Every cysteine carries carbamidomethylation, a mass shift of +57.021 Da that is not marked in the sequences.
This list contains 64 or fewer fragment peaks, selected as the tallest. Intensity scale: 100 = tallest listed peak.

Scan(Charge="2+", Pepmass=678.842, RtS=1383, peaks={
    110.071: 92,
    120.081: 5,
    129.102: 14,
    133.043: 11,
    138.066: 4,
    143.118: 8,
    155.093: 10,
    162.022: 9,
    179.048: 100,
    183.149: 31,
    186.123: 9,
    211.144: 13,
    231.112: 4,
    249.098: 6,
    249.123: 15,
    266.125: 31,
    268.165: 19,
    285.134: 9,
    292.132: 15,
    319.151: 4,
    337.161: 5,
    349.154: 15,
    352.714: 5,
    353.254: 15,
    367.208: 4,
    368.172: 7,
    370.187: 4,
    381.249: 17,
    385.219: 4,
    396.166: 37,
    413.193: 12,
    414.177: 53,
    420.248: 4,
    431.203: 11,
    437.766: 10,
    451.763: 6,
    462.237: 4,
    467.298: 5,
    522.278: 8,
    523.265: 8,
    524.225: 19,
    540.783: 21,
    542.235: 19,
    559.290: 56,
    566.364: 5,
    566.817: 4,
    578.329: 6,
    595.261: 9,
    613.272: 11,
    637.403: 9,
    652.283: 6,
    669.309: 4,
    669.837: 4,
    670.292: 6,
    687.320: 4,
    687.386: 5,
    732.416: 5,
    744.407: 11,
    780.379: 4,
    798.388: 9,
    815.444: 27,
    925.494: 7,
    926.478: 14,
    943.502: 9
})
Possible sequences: {"EFHQAGKPIGLC": "secure"}
Modified residues: only the fixed ones
Molecular formula: C60H93N17O17S
Share of listed intensity explained: 79%
Backbone bonds with an ion: 10 of 11
Organism: Homo sapiens
Labelled peaks:
| m/z | ion |
|---|---|
| 110.07 | imm. H |
| 120.08 | imm. F |
| 133.04 | imm. C(cam) |
| 179.05 | y1 |
| 183.15 | internal PI-CO |
| 186.12 | internal GK |
| 211.14 | internal PI |
| 249.12 | a2 |
| 266.13 | internal HQ |
| 268.17 | internal PIG |
| 285.13 | internal FH |
| 292.13 | y2 |
| 337.16 | internal HQA |
| 349.15 | y3 |
| 381.25 | internal PIGL |
| 385.22 | internal QAGK |
| 396.17 | b3-H2O |
| 413.19 | internal FHQ |
| 414.18 | b3 |
| 462.24 | y4 |
| 524.23 | b4-H2O |
| 540.78 | y10^2+ |
| 542.24 | b4 |
| 559.29 | y5 |
| 595.26 | b5-H2O |
| 613.27 | b5 |
| 652.28 | b6-H2O |
| 669.84 | p-H2O^2+ |
| 670.29 | b6 |
| 687.39 | y6 |
| 744.41 | y7 |
| 780.38 | b7-H2O |
| 798.39 | b7 |
| 815.44 | y8 |
| 926.48 | y9-NH3 |
| 943.50 | y9 |

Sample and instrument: Species of origin: Homo sapiens. Experimental condition: clinical group: histologically normal; time: adult; material: heart; extract: basic reversed-phase peptide fractionation; method: basic reversed-phase fractionation, LTQ Orbitrap Velos; fraction: 05. These are HCD spectra.